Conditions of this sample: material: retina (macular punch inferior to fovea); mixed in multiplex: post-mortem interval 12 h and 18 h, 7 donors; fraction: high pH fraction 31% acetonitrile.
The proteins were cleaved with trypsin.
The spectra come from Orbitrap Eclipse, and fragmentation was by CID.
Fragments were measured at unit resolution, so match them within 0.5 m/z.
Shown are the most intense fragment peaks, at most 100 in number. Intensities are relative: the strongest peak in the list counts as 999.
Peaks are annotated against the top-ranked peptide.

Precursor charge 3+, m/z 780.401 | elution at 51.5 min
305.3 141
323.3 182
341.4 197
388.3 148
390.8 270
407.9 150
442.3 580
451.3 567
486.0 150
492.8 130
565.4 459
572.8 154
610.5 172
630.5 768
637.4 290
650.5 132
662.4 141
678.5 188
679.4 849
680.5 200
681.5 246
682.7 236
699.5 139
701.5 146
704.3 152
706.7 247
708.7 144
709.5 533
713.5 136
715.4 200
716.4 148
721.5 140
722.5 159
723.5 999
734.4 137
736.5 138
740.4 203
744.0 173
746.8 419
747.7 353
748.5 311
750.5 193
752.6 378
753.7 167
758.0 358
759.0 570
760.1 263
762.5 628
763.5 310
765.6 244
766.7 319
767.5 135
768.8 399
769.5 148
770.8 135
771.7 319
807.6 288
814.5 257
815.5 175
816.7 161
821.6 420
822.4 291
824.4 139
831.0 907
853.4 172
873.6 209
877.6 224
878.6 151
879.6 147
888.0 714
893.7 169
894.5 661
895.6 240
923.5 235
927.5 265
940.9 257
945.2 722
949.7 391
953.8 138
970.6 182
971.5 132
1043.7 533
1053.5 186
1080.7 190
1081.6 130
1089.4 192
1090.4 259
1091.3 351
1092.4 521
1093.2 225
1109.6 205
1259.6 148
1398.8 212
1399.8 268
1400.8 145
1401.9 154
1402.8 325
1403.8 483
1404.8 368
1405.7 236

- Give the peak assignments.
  [(341.4, "b(4)++"), (390.8, "b(5)++"), (442.3, "b(1)"), (451.3, "y(1)"), (492.8, "b(7)++"), (565.4, "y(2)"), (572.8, "b(8)++"), (610.5, "b(3)"), (630.5, "b(9)++"), (662.4, "y(3)-NH3"), (678.5, "y(8)++"), (679.4, "y(3)"), (680.5, "y(3) M+1"), (681.5, "b(4)"), (723.5, "b(10)++"), (758.0, "b(11)-H2O++"), (762.5, "b(5)-H2O"), (763.5, "b(5)-H2O M+1"), (766.7, "b(11)++"), (807.6, "y(4)"), (831.0, "b(12)++"), (888.0, "b(13)++"), (894.5, "y(5)"), (895.6, "y(5) M+1"), (927.5, "b(6)"), (945.2, "b(14)++"), (949.7, "y(14)++"), (1080.7, "y(6)"), (1081.6, "y(6) M+1"), (1259.6, "b(9)")]

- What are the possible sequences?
  [+304.2071]-HPAAVFGC[+57.0215]DWSQNNK[+304.2071]
Confidence in the match: 0.99

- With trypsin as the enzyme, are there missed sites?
  No.